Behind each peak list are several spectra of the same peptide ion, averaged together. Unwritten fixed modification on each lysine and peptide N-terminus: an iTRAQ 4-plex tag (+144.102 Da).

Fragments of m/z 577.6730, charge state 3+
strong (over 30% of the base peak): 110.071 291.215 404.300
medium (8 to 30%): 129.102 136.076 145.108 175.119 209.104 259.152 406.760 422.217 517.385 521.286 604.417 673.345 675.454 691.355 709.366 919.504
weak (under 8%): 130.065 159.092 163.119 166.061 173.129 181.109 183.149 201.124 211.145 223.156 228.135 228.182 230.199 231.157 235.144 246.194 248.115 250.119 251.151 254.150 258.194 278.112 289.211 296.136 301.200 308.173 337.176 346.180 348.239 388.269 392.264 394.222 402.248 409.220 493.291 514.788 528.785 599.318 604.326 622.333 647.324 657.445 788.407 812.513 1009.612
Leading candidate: NYVTSPLHASLIK (99%)
PTMs: only the fixed ones | Chemical formula: C74[13C]6H131N19[15N]2O21 | Calculated mass: 1729.9970 Da | Matched intensity: 80% | Cleavages seen: 11 of 12 | Organism: Plasmodium falciparum | Stretches of unproven order: P6-L7
Interpreted peaks:
m/z 291.215: y1
m/z 404.300: y2
m/z 517.385: y3
m/z 604.417: y4
m/z 675.454: y5
m/z 812.513: y6
m/z 406.760: y6 2+
m/z 259.152: b1
m/z 422.217: b2
m/z 521.286: b3
m/z 622.333: b4
m/z 709.366: b5
m/z 919.504: b7
m/z 528.785: b8 2+
m/z 657.445: y5-H2O
m/z 604.326: b4-H2O
m/z 691.355: b5-H2O
m/z 788.407: b6-H2O
m/z 231.157: a1
m/z 394.222: a2
m/z 493.291: a3
m/z 173.129: int(VT-CO)
m/z 181.109: int(HA-CO)
m/z 183.149: int(PL-CO)
m/z 201.124: int(VT)
m/z 209.104: int(HA)
m/z 211.145: int(PL)
m/z 223.156: int(LH-CO)
m/z 251.151: int(LH)
m/z 296.136: int(HAS)
m/z 409.220: int(LHAS)
m/z 110.071: H immonium
m/z 136.076: Y immonium
m/z 145.108: intact tag

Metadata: In terms of species, the sample is from Plasmodium falciparum. The fragmentation method was HCD.